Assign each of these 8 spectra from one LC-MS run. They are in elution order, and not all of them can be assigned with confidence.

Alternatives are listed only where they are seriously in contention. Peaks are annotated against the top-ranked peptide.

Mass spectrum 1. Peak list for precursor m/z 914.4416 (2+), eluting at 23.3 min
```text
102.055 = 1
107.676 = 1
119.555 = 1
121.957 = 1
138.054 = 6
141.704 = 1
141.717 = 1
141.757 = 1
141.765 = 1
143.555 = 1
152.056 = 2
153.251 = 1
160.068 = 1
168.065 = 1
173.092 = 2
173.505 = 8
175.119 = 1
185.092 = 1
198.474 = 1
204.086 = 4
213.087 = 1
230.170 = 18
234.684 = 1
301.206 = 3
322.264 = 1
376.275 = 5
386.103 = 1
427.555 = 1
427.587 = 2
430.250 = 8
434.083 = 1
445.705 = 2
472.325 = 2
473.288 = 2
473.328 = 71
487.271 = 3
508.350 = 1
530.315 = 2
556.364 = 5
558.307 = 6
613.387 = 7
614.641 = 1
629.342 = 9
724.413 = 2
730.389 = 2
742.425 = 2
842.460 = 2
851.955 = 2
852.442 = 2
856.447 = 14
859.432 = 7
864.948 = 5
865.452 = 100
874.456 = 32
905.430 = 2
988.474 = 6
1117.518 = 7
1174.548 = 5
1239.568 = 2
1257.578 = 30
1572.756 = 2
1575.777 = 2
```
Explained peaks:
y1 +K[TMT6plex] 376.275
y2 +P 473.328
b1 +[TMT6plex]-A 301.206
b2 +E 430.250
b3 +G 487.271
b4 +A 558.307
b5 +A 629.342
b6 +T 730.389
b7 +E 859.432
b8 +E 988.474
b9 +E 1117.518
b10 +G 1174.548
y3-H3PO4 556.364
y4-H3PO4 613.387
y5-H3PO4 742.425
b11-H3PO4 1257.578
a4 530.315
precursor-H3PO4²⁺ 865.452
precursor-H2O²⁺ 905.430
int. AT 173.092
E immonium 102.055
cleaved tag 230.170
Best hit: [TMT6plex]-AEGAATEEEGT[Phospho]PK[TMT6plex]
Match probability: 0.99
Modifications: a TMT 6/10/11-plex tag on the N-terminus, phosphorylation on T11 and a TMT 6/10/11-plex tag on K13
Matched intensity: 72%
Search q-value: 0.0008
Neutral mass: 1826.869 Da

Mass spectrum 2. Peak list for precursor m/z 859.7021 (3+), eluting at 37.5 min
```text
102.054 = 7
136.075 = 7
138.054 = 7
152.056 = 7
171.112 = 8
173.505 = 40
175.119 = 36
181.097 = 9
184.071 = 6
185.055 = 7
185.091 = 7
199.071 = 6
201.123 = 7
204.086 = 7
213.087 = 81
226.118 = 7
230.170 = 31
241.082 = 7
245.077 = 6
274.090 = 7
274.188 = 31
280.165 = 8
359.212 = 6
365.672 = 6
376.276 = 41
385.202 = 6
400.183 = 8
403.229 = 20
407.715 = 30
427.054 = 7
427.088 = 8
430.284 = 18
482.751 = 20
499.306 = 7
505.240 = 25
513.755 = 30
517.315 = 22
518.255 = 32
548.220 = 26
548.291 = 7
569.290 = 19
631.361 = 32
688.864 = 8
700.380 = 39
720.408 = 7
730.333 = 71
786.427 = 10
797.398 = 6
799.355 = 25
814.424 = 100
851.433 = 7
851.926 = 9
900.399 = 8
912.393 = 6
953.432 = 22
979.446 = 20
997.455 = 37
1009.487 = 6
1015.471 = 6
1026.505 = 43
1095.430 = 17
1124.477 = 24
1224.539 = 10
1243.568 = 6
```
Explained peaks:
y1 +R 175.119
y2 +V 274.188
y3 +E 403.229
y4 +D 518.255
y6 +PD 730.333
y6²⁺ 365.672
y9 +PTS[Phospho] 1095.430
y9²⁺ 548.220
b2 +[TMT6plex]-SL 430.284
b3 +S 517.315
b4 +N 631.361
b6 +S[Phospho]N 912.393
b8 +PD 1124.477
y7-H3PO4 799.355
y7-H3PO4²⁺ 400.183
y8-H3PO4 900.399
y9-H3PO4 997.455
b3-H2O 499.306
b5-H3PO4 700.380
b6-H3PO4 814.424
b8-H3PO4 1026.505
int. PD-CO 185.091
int. LS 201.123
int. PD 213.087
int. DE 245.077
E immonium 102.054
cleaved tag 230.170
Best hit: [TMT6plex]-SLSNS[Phospho]NPDISGTPTS[Phospho]PDDEVR
Match probability: 0.98
Modifications: a TMT 6/10/11-plex tag on the N-terminus, phosphorylation on S5 and phosphorylation on S15
Matched intensity: 63%
Neutral mass: 2576.084 Da

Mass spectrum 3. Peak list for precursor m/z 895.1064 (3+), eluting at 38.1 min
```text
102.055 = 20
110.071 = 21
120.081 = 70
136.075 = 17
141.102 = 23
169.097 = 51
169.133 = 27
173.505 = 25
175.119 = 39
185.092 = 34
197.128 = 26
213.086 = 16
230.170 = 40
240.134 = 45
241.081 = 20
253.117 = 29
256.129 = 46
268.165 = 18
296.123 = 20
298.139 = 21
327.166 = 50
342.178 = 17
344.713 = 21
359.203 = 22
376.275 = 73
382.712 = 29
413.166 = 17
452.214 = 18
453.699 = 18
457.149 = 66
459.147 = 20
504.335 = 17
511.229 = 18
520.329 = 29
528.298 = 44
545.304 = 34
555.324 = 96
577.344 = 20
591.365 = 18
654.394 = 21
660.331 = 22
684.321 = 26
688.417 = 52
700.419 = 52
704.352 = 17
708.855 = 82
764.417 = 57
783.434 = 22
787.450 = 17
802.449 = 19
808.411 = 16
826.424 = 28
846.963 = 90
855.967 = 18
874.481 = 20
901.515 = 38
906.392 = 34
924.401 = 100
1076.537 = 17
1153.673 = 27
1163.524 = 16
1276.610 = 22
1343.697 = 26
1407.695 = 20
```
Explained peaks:
y1 +K[TMT6plex] 376.275
y3 +GS 520.329
y5 +PM[Oxidation] 764.417
y5²⁺ 382.712
y12 1407.695
y12²⁺ 704.352
b7 924.401
b10 +PAA 1163.524
b11 +L 1276.610
y5-CH4SO 700.419
y6-CH4SO 787.450
y7-CH4SO 874.481
y9-CH4SO 1076.537
y12-CH4SO 1343.697
b4-H3PO4 528.298
b7-H3PO4 826.424
b7-H2O 906.392
int. PAA 240.134
int. PVA 268.165
cleaved tag 230.170
Best hit: [TMT6plex]-AASS[Phospho]PSNPAALPVASDSSPM[Oxidation]GSK[TMT6plex]
Match probability: 0.70
Competing matches: [TMT6plex]-AAS[Phospho]SPSNPAALPVASDSSPM[Oxidation]GSK[TMT6plex] 0.15
Neutral mass: 2682.297 Da

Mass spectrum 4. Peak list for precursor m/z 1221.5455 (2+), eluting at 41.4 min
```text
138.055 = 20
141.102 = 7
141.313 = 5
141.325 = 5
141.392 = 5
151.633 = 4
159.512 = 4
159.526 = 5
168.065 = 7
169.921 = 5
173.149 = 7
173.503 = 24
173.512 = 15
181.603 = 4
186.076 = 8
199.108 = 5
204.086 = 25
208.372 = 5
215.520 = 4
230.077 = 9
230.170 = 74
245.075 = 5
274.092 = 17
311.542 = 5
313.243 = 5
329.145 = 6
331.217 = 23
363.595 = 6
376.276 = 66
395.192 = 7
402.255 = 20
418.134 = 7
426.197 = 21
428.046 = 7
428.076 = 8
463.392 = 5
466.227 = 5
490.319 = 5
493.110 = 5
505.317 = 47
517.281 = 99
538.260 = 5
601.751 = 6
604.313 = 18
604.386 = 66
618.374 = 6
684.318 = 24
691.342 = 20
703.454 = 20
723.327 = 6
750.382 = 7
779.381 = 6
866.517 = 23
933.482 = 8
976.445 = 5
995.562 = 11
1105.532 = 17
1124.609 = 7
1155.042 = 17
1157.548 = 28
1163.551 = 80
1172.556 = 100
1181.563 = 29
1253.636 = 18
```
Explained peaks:
y1 +K[TMT6plex] 376.276
y2 +E 505.317
y3 +V 604.386
y4 +V 703.454
y5 +Y 866.517
y6 +E 995.562
y7 +E 1124.609
y8 +E 1253.636
b1 +[TMT6plex]-T 331.217
b2 +A 402.255
b3 +D 517.281
b4 +S 604.313
b5 +S 691.342
b8-H3PO4 976.445
precursor-H3PO4²⁺ 1172.556
int. ED 245.075
cleaved tag 230.170
Best hit: [TMT6plex]-TADSSS[Phospho]SEDEEEYVVEK[TMT6plex]
Match probability: 0.65
Competing matches: [TMT6plex]-TADSSSS[Phospho]EDEEEYVVEK[TMT6plex] 0.25
Neutral mass: 2441.076 Da

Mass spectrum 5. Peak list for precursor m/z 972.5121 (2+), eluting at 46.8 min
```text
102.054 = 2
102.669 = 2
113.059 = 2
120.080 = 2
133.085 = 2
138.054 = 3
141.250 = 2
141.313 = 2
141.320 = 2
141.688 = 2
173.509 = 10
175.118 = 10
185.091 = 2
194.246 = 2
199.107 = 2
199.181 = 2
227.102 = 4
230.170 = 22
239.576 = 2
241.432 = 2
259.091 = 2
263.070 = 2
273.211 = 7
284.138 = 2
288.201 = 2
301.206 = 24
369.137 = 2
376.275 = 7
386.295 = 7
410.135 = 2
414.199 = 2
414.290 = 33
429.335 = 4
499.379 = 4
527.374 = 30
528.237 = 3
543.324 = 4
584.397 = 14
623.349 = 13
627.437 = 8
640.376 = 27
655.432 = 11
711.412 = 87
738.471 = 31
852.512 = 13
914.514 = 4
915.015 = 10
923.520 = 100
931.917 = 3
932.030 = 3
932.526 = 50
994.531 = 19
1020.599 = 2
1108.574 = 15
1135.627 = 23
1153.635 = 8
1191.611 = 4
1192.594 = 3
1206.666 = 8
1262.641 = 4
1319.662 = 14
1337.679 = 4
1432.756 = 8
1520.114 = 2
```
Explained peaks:
y1 +R 175.118
y2 +I 288.201
y5 +PGT 543.324
y6 +P 640.376
y7 +A 711.412
y10 +PAD 994.531
y11 +N 1108.574
b1 +[TMT6plex]-A 301.206
b2 +L 414.290
b3 +I 527.374
b4 +G 584.397
b5 +A 655.432
y6-NH3 623.349
y12-H3PO4 1191.611
y13-H3PO4 1262.641
y14-H3PO4 1319.662
y15-H3PO4 1432.756
b6-H3PO4 738.471
b7-H3PO4 852.512
b9-H3PO4 1020.599
b10-H3PO4 1135.627
b11-H3PO4 1206.666
a1 273.211
a2 386.295
a3 499.379
a5 627.437
precursor-H3PO4²⁺ 923.520
cleaved tag 230.170
Best hit: [TMT6plex]-ALIGAT[Phospho]NPADAPPGTIR
Match probability: 0.99
Modifications: a TMT 6/10/11-plex tag on the N-terminus and phosphorylation on T6
Matched intensity: 78%
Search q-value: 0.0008
Neutral mass: 1943.010 Da

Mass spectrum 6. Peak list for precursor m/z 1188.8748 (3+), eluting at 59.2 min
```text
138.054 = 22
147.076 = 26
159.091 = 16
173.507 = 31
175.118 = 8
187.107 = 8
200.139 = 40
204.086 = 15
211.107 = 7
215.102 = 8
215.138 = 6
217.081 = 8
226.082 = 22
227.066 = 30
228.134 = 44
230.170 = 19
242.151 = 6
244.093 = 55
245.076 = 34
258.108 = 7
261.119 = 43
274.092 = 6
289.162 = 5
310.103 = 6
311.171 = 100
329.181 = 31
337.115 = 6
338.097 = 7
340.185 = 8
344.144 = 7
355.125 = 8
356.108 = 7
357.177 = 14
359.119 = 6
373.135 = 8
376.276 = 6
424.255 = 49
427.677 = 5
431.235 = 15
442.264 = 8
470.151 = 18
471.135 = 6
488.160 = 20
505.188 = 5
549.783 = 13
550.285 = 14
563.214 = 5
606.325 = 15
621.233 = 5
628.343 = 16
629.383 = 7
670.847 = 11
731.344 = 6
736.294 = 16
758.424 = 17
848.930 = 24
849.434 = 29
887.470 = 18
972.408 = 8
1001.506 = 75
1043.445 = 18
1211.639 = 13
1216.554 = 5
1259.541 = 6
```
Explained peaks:
y1 +R 175.118
y2 +N 289.162
y4 +AA 431.235
y7 +GNE 731.344
b4 629.383
b5 +E 758.424
b6 +E 887.470
b7 +N 1001.506
b9 +PL 1211.639
y10-H3PO4 972.408
y11-H3PO4 1043.445
cleaved tag 230.170
Best hit: [TMT6plex]-GTQIEENPLEENILAGEAASQAGDS[Phospho]GNEAANR
Match probability: 0.90
Modifications: a TMT 6/10/11-plex tag on the N-terminus and phosphorylation on S25
Matched intensity: 18%
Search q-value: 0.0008
Neutral mass: 3563.603 Da

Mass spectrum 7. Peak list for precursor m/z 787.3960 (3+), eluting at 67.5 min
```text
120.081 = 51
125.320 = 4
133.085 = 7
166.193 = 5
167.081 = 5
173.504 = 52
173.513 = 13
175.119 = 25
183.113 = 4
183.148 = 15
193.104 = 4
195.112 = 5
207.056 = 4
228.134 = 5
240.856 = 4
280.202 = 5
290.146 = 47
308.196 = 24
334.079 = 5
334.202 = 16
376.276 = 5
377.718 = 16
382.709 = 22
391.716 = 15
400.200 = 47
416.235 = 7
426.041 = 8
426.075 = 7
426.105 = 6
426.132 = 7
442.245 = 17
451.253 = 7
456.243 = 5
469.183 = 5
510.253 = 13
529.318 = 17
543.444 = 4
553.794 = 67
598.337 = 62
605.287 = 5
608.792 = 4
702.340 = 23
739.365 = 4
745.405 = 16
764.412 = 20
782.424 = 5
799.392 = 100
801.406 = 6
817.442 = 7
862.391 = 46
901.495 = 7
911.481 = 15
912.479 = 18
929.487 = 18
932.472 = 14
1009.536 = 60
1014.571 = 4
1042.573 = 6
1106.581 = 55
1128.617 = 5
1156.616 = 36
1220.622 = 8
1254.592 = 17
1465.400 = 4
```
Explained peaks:
y1 +R 175.119
y2 +D 290.146
y5 +SID 605.287
y6 +P 702.340
y7 +P 799.392
y7²⁺ 400.200
y8 +L 912.479
y9 +P 1009.536
y10 +P 1106.581
y10²⁺ 553.794
y11 +N 1220.622
b2 +[TMT6plex]-GE 416.235
b3 +L 529.318
b9 1254.592
b4-H3PO4 598.337
b6-H3PO4 782.424
b6-H2O 862.391
b7-H3PO4 929.487
b8-H3PO4 1042.573
b9-H3PO4 1156.616
int. PP 195.112
int. LN 228.134
int. PPL 308.196
int. PPSID 510.253
F immonium 120.081
Best hit: [TMT6plex]-GELS[Phospho]PSFLNPPLPPSIDDR
Match probability: 0.98
Modifications: a TMT 6/10/11-plex tag on the N-terminus and phosphorylation on S4
Matched intensity: 67%
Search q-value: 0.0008
Neutral mass: 2359.166 Da

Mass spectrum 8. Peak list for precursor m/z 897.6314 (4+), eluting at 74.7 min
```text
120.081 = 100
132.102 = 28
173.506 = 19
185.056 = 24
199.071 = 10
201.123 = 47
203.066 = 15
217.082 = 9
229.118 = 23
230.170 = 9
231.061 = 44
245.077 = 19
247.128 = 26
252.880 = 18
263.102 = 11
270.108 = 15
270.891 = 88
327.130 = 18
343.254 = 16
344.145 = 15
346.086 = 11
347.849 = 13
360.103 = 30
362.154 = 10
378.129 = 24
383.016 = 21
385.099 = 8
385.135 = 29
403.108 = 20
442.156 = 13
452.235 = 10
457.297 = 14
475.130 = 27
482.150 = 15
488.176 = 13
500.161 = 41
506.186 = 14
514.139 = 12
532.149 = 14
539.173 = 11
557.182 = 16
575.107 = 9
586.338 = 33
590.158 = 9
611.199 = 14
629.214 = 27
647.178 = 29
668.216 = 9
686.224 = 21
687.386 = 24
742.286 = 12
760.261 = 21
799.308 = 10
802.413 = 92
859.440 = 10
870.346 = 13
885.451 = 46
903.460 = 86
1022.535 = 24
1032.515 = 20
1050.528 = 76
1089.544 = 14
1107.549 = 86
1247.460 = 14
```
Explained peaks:
y1 +I 132.102
y2 +D 247.128
y3 +D 362.154
b1 +[TMT6plex]-I 343.254
b2 +N 457.297
b3 +E 586.338
b4 +T 687.386
b5 +D 802.413
b6 +T 903.460
b7 +F 1050.528
b8 +G 1107.549
y2-H2O 229.118
y3-H2O 344.145
b6-H2O 885.451
b7-H2O 1032.515
b8-H2O 1089.544
a7 1022.535
int. TD-H2O 199.071
int. DD-CO 203.066
int. TD 217.082
int. DD 231.061
int. DE 245.077
int. FD 263.102
int. PGD 270.108
int. GPGD 327.130
int. DDD 346.086
int. DDE 360.103
int. FDD 378.129
int. PGDD 385.135
int. GDDD 403.108
int. DDDE 475.130
int. PGDDD 500.161
int. QFDD 506.186
F immonium 120.081
cleaved tag 230.170
Best hit: [TMT6plex]-INETDTFGPGDDDEIQFDDIGDDDEDIDDI
Match probability: 0.90
Modifications: a TMT 6/10/11-plex tag on the N-terminus
Matched intensity: 67%
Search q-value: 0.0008
Neutral mass: 3586.496 Da

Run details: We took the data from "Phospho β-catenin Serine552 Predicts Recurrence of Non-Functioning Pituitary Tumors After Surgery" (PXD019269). In terms of species, the sample is from Homo sapiens. SDS lysis of frozen tumour tissue, pooling per subgroup, trypsin digestion, TMT 4-plex labelling, basic pH RP fractionation into 12 fractions, TiO2 phosphopeptide enrichment; nanoLC-MS/MS on Orbitrap Fusion/Velos, HCD, data-dependent. Recorded for this sample: material: pituitary tumour tissue; clinical group: non-functioning pituitary tumour; extract: TiO2 phosphopeptide enrichment; tmt channels: non-invasive/non-recurrent (126), invasive (127, 129), recurrent (130); fraction: bRPLC fraction 2. Enzyme used for proteolysis: trypsin. Dissociation method: HCD.